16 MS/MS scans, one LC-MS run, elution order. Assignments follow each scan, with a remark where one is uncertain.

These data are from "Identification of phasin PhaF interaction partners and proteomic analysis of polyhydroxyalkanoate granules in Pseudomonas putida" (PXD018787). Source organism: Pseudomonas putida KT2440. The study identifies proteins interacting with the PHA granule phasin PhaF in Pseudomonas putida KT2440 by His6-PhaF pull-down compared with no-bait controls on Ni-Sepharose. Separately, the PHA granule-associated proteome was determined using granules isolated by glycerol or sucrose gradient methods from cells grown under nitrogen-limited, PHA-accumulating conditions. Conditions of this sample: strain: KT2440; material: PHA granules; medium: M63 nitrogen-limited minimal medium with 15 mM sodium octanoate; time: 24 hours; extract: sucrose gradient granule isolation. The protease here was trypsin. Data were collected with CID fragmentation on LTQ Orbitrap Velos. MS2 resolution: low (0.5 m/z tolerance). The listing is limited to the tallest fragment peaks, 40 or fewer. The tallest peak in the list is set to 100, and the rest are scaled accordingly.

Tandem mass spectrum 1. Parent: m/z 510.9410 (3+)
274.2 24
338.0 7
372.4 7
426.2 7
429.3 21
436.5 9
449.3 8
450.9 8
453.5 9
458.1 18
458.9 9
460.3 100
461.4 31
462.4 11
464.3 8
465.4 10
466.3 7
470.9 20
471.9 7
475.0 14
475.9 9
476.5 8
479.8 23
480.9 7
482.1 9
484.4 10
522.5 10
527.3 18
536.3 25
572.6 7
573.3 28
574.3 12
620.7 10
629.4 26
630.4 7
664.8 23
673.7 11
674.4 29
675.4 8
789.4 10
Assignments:
- y2, 274.2
- y4, 460.3
- y5, 573.3
- y6, 674.4
- y6²⁺, 338.0
- y7, 789.4
- y12²⁺, 673.7
- y12³⁺, 449.3
- b8²⁺, 479.8
- b9²⁺, 536.3
- b8-H2O²⁺, 470.9
- b9-H2O²⁺, 527.3
- b3 or b7²⁺, 429.3
- b5 or b11²⁺, 629.4
- y4 M+1, 461.4
- y5 M+1, 574.3
- y6 M+1, 675.4
Assignment: [Carbamidomethyl]-KKDEALDTLGEVR (0.30); alternatively KKDE[Carbamidomethyl]ALDTLGEVR (0.20); alternatively K[Carbamidomethyl]KDEALDTLGEVR (0.05); alternatively KKD[Carbamidomethyl]EALDTLGEVR (0.05); alternatively other (0.40)
The site of the modification is ambiguous.

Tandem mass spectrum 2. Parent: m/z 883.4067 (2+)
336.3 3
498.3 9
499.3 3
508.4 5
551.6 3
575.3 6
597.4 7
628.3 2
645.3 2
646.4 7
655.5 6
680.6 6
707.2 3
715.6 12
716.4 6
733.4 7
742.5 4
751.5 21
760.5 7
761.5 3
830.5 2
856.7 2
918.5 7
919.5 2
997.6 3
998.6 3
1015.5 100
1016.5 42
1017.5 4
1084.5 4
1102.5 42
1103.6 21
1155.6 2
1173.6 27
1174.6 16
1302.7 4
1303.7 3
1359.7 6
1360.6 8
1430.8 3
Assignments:
- y3, 498.3
- y4, 597.4
- y5, 760.5
- y7, 918.5
- y8, 1015.5
- y8²⁺, 508.4
- y9, 1102.5
- y10, 1173.6
- y11, 1302.7
- y12, 1359.7
- y12²⁺, 680.6
- y13, 1430.8
- y13²⁺, 715.6
- b3, 336.3
- y8-H2O, 997.6
- y9-H2O, 1084.5
- y10-H2O, 1155.6
- b6-H2O, 575.3
- b7-H2O, 646.4
- b8-H2O, 733.4
- b9-H2O, 830.5
- y14²⁺ or b8, 751.5
- y3 M+1, 499.3
- y5 M+1, 761.5
- y7 M+1, 919.5
- y8 M+1, 1016.5
- y9 M+1, 1103.6
- y10 M+1, 1174.6
- y11 M+1, 1303.7
Assignment: TYAAGEASPGTYVH[Carbamidomethyl]ER (0.45); alternatively TYAAGEASPGTYVHE[Carbamidomethyl]R (0.30); alternatively other (0.25)
The site of the modification is ambiguous.

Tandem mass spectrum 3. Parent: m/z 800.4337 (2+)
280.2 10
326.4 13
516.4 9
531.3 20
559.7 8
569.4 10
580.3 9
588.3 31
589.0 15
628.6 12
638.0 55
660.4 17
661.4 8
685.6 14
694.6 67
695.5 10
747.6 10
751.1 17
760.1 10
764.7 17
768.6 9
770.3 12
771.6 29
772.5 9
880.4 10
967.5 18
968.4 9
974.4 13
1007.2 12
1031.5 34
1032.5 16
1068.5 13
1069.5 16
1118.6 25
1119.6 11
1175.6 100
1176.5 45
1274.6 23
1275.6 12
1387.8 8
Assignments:
- y5, 531.3
- y6, 660.4
- y8, 974.4
- y9, 1031.5
- y9²⁺, 516.4
- y10, 1118.6
- y10²⁺, 559.7
- y11, 1175.6
- y11²⁺, 588.3
- y12, 1274.6
- y12²⁺, 638.0
- y13, 1387.8
- y13²⁺, 694.6
- y14²⁺, 751.1
- b3, 326.4
- b6, 569.4
- b10, 1069.5
- y13-H2O²⁺, 685.6
- y6 M+1, 661.4
- y9 M+1, 1032.5
- y10 M+1, 1119.6
- y11 M+1, 1176.5
- y12 M+1, 1275.6
Assignment: VLLVGSGK[Carbamidomethyl]EEALGDR (0.40); alternatively VLLVGSGKE[Carbamidomethyl]EALGDR (0.30); alternatively other (0.30)
The site of the modification is ambiguous.

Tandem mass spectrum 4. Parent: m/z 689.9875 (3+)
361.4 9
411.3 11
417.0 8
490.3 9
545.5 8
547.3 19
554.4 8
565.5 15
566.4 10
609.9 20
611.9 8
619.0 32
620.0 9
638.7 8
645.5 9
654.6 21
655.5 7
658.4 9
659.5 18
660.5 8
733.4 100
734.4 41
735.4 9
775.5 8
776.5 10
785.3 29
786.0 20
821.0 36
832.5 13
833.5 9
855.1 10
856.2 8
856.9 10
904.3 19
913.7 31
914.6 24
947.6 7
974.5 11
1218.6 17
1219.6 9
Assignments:
- y3, 361.4
- y4, 547.3
- y6, 733.4
- y7, 832.5
- y7²⁺, 417.0
- y13²⁺, 785.3
- y16²⁺, 913.7
- b10²⁺, 554.4
- b11²⁺, 619.0
- b16²⁺, 904.3
- b17²⁺, 947.6
- y5-H2O, 658.4
- b4-H2O, 411.3
- b9-H2O, 974.5
- b10-H2O²⁺, 545.5
- b11-H2O, 1218.6
- y11²⁺ or b12-H2O²⁺, 659.5
- y6 M+1, 734.4
- y7 M+1, 833.5
- b11-H2O M+1, 1219.6
Assignment: ELDAANHQLDEVGEE[Carbamidomethyl]VSR (0.45); alternatively ELDAANHQLDEVGE[Carbamidomethyl]EVSR (0.30); alternatively other (0.25)
The site of the modification is ambiguous.

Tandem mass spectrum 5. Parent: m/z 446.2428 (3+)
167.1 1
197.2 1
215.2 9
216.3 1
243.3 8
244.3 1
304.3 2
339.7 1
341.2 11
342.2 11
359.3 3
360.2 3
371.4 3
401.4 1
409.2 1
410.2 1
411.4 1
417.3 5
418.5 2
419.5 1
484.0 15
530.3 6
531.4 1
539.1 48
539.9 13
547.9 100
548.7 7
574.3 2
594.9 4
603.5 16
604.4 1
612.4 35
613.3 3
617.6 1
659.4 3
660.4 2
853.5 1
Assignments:
- y3, 417.3
- y4, 530.3
- y5, 659.4
- y7²⁺, 484.0
- y8²⁺, 547.9
- y9²⁺, 612.4
- b2, 243.3
- b3, 371.4
- y8-H2O²⁺, 539.1
- y9-H2O²⁺, 603.5
- a2, 215.2
- y4 M+1, 531.4
Assignment: LEQLH[Carbamidomethyl]ELLER (0.70); alternatively other (0.30)

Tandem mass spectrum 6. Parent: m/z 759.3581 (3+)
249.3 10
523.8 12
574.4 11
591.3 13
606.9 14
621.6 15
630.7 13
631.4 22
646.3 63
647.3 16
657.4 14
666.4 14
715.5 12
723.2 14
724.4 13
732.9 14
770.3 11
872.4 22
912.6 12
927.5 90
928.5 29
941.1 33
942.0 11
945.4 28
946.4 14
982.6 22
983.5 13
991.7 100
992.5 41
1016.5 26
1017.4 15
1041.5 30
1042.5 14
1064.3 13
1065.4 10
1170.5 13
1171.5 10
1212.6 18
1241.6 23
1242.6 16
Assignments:
- y5, 631.4
- y7, 945.4
- y8, 1016.5
- y10, 1212.6
- y10²⁺, 606.9
- y16²⁺, 912.6
- y17²⁺, 941.1
- y18²⁺, 991.7
- b10, 1064.3
- b12²⁺, 630.7
- b13²⁺, 666.4
- y7-H2O, 927.5
- y18-H2O²⁺, 982.6
- b10-H2O²⁺, 523.8
- b13-H2O²⁺, 657.4
- y7-H2O M+1, 928.5
- y7 M+1, 946.4
- y8 M+1, 1017.4
- b10 M+1, 1065.4
Assignment: FM[Oxidation]TGADRPGDPVAWQE[Carbamidomethyl]NAIK (0.35); alternatively other (0.65)

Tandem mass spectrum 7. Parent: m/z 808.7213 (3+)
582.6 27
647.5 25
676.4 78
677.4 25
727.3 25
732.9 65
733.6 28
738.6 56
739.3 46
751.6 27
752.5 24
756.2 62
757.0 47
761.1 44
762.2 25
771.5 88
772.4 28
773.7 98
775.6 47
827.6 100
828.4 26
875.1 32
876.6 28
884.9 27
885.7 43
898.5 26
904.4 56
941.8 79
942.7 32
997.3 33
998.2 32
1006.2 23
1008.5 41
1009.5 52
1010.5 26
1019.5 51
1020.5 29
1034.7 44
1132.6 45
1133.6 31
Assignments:
- y6, 676.4
- y7, 775.6
- y8, 904.4
- y9, 1019.5
- y10, 1132.6
- y13²⁺, 756.2
- y15²⁺, 827.6
- y16²⁺, 884.9
- y17²⁺, 941.8
- y18²⁺, 1006.2
- b6, 771.5
- b13²⁺, 761.1
- b15²⁺, 875.1
- b9-H2O, 1009.5
- y6 M+1, 677.4
- b6 M+1, 772.4
- y9 M+1, 1020.5
- y10 M+1, 1133.6
Assignment: [Carbamidomethyl]-IDKELDAANHQLDEVGEEVSR (0.25); alternatively IDKE[Carbamidomethyl]LDAANHQLDEVGEEVSR (0.20); alternatively ID[Carbamidomethyl]KELDAANHQLDEVGEEVSR (0.20); alternatively IDK[Carbamidomethyl]ELDAANHQLDEVGEEVSR (0.10); alternatively other (0.25)
The site of the modification is ambiguous.

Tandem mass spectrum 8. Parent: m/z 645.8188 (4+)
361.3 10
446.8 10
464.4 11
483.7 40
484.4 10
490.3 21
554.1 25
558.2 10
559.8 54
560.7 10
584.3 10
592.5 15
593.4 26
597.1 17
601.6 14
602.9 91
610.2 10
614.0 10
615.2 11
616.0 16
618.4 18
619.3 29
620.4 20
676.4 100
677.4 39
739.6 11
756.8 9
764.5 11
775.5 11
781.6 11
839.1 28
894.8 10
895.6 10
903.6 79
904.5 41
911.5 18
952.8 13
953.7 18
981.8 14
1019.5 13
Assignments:
- y3, 361.3
- y4, 490.3
- y5, 619.3
- y6, 676.4
- y7, 775.5
- y9, 1019.5
- b7²⁺, 464.4
- b10²⁺, 592.5
- b12³⁺, 483.7
- b13²⁺, 781.6
- b14²⁺, 839.1
- b14³⁺, 559.8
- b15²⁺, 903.6
- b15³⁺, 602.9
- b17²⁺, 981.8
- y6 M+1, 677.4
Assignment: [Carbamidomethyl]-RIDKELDAANHQLDEVGEEVSR (0.25); alternatively RIDKELD[Carbamidomethyl]AANHQLDEVGEEVSR (0.15); alternatively RID[Carbamidomethyl]KELDAANHQLDEVGEEVSR (0.15); alternatively RIDKE[Carbamidomethyl]LDAANHQLDEVGEEVSR (0.10); alternatively other (0.35)
The site of the modification is ambiguous.

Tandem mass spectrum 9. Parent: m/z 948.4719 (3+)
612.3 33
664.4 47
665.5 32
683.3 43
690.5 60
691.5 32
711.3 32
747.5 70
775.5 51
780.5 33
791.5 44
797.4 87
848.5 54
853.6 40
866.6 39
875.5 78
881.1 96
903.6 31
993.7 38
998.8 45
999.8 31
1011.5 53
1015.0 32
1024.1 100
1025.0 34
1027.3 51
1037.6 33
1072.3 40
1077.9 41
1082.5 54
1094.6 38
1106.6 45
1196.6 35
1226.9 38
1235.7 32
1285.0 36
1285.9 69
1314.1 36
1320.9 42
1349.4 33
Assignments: no assignments
Assignment: not identified

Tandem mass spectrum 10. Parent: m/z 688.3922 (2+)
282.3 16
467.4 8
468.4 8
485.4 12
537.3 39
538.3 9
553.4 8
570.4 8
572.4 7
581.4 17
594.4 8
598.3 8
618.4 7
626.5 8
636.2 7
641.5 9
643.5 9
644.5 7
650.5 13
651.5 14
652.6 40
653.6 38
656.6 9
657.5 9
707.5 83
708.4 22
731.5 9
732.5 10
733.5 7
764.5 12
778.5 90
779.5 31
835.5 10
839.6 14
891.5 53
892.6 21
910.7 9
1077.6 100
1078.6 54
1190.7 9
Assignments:
- y5, 537.3
- y6, 650.5
- y7, 707.5
- y8, 778.5
- y9, 891.5
- y10, 1077.6
- y11, 1190.7
- b3, 485.4
- b4, 598.3
- b7, 839.6
- b2-NH3, 282.3
- b3-H2O, 467.4
- b4-NH3, 581.4
- b5-H2O, 651.5
- a4, 570.4
- a5, 641.5
- y5 M+1, 538.3
- y8 M+1, 779.5
- y9 M+1, 892.6
- y10 M+1, 1078.6
Assignment: [Carbamidomethyl]-KIWLAGIGAYAR (0.80); alternatively K[Carbamidomethyl]IWLAGIGAYAR (0.10)
The site of the modification is ambiguous.

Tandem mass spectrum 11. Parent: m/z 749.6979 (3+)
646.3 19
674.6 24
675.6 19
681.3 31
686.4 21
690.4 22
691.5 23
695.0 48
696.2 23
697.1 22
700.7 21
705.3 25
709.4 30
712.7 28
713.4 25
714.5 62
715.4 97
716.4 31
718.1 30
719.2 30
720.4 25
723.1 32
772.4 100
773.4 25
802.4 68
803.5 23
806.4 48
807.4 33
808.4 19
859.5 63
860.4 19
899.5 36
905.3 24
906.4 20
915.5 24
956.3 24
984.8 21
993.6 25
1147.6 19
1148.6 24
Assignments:
- y6, 715.4
- y7, 802.4
- y8, 915.5
- y12²⁺, 646.3
- b7, 956.3
- b17²⁺, 993.6
- b12-H2O²⁺, 714.5
- y6 M+1, 716.4
- y7 M+1, 803.5
Assignment: [Carbamidomethyl]-KELQDWVSSSDLSPQDISR (0.10); alternatively KELQDWVSSSD[Carbamidomethyl]LSPQDISR (0.10); alternatively KELQD[Carbamidomethyl]WVSSSDLSPQDISR (0.05); alternatively KE[Carbamidomethyl]LQDWVSSSDLSPQDISR (0.05); alternatively other (0.70)
The site of the modification is ambiguous.

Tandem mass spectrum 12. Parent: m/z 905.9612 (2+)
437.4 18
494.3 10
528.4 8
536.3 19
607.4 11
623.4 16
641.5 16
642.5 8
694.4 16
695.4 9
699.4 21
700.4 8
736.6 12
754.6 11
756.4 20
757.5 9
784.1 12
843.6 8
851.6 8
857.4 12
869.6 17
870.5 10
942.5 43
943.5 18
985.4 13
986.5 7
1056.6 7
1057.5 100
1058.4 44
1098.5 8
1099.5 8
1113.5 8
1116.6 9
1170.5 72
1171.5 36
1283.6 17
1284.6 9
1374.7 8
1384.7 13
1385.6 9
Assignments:
- y3, 437.4
- y4, 536.3
- y5, 699.4
- y7, 942.5
- y8, 1057.5
- y9, 1170.5
- y10, 1283.6
- y11, 1384.7
- b5, 528.4
- b6, 641.5
- b7, 754.6
- b8, 869.6
- b12, 1374.7
- y13-H2O²⁺, 784.1
- b6-H2O, 623.4
- b7-H2O, 736.6
- b8-H2O, 851.6
- y5 M+1, 700.4
- b8 M+1, 870.5
- y7 M+1, 943.5
- y8 M+1, 1058.4
- y9 M+1, 1171.5
- y10 M+1, 1284.6
- y11 M+1, 1385.6
Assignment: LLAETLLDGE[Carbamidomethyl]YVFDR (0.70); alternatively other (0.30)

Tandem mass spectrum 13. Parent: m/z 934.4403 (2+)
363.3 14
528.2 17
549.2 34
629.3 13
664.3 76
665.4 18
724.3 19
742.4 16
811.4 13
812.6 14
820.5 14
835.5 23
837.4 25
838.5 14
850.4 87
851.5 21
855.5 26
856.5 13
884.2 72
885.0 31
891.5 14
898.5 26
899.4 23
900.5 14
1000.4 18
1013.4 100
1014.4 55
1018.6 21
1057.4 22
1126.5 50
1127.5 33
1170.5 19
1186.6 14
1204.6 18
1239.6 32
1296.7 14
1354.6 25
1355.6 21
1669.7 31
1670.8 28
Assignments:
- y3, 363.3
- y5, 549.2
- y6, 664.3
- y7, 850.4
- y8, 1013.4
- y9, 1126.5
- y10, 1239.6
- y11, 1354.6
- y14, 1669.7
- y14²⁺, 835.5
- y15²⁺, 884.2
- b6, 629.3
- b7, 742.4
- b8, 855.5
- b9, 1018.6
- b10, 1204.6
- b7-H2O, 724.3
- b8-H2O, 837.4
- b9-H2O, 1000.4
- b10-H2O, 1186.6
- y6 M+1, 665.4
- b8-H2O M+1, 838.5
- y7 M+1, 851.5
- b8 M+1, 856.5
- y8 M+1, 1014.4
- y9 M+1, 1127.5
- y11 M+1, 1355.6
- y14 M+1, 1670.8
Assignment: TPPAFDILYWN[Deamidated]ADSTR (0.98)
Calculated monoisotopic mass: 1866.8788 Da
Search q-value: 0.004

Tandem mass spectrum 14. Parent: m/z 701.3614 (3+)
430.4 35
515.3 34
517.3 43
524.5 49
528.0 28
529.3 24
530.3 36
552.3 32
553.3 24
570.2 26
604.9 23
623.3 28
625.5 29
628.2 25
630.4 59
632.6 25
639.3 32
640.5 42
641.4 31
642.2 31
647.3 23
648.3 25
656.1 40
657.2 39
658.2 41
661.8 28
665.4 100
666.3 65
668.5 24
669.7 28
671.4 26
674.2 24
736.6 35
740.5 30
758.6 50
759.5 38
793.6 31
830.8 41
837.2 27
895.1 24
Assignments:
- y4, 430.4
- y5, 517.3
- y6, 630.4
- y8, 758.6
- y10²⁺, 524.5
- b8, 740.5
- b16²⁺, 793.6
- b17²⁺, 837.2
Assignment: LGTVAQAVDQ[Deamidated]AC[Carbamidomethyl]EGAISAVLK (0.80); alternatively other (0.20)

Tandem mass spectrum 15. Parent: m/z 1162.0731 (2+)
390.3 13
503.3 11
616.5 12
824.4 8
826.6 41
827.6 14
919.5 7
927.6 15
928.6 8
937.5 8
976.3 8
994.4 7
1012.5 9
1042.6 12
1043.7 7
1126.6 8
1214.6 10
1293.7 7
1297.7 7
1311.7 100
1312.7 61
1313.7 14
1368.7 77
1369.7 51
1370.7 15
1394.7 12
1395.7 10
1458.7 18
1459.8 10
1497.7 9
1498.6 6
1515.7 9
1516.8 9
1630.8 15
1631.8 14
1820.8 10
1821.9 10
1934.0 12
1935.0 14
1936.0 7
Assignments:
- y4, 390.3
- y5, 503.3
- y6, 616.5
- y8, 826.6
- y9, 927.6
- y10, 1042.6
- y12, 1214.6
- y13, 1311.7
- y14, 1458.7
- y15, 1630.8
- b8, 1012.5
- b13, 1497.7
- b16, 1820.8
- b17, 1934.0
- y13-H2O, 1293.7
- b8-H2O, 994.4
- y8 M+1, 827.6
- y9 M+1, 928.6
- y10 M+1, 1043.7
- y13 M+1, 1312.7
- y14 M+1, 1459.8
- b13 M+1, 1498.6
- y15 M+1, 1631.8
- b16 M+1, 1821.9
- b17 M+1, 1935.0
Assignment: DLLSTYD[Carbamidomethyl]FPGDDTPIIIGSAR (0.40); alternatively [Carbamidomethyl]-DLLSTYDFPGDDTPIIIGSAR (0.20); alternatively D[Carbamidomethyl]LLSTYDFPGDDTPIIIGSAR (0.10); alternatively other (0.30)
The site of the modification is ambiguous.

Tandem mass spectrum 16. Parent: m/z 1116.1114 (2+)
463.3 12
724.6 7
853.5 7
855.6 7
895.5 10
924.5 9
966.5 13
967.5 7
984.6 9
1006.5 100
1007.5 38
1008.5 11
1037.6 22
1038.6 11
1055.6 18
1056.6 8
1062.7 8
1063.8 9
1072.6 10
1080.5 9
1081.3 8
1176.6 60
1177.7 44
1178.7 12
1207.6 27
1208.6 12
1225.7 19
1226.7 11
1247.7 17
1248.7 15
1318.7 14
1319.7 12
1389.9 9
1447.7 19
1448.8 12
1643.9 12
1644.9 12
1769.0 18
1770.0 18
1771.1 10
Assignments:
- y4, 463.3
- y9, 1006.5
- y11, 1176.6
- y12, 1247.7
- y13, 1318.7
- y14, 1389.9
- y22²⁺, 1080.5
- b11, 984.6
- b12, 1055.6
- b14, 1225.7
- b19, 1769.0
- b10-H2O, 895.5
- b11-H2O, 966.5
- b12-H2O, 1037.6
- y9 M+1, 1007.5
- b12-H2O M+1, 1038.6
- b12 M+1, 1056.6
- y11 M+1, 1177.7
- b14 M+1, 1226.7
- y12 M+1, 1248.7
- y13 M+1, 1319.7
- b19 M+1, 1770.0
Assignment: AGALTVSELAAAGLPSM[Oxidation]LVPLPH (0.90)
Calculated monoisotopic mass: 2230.2031 Da
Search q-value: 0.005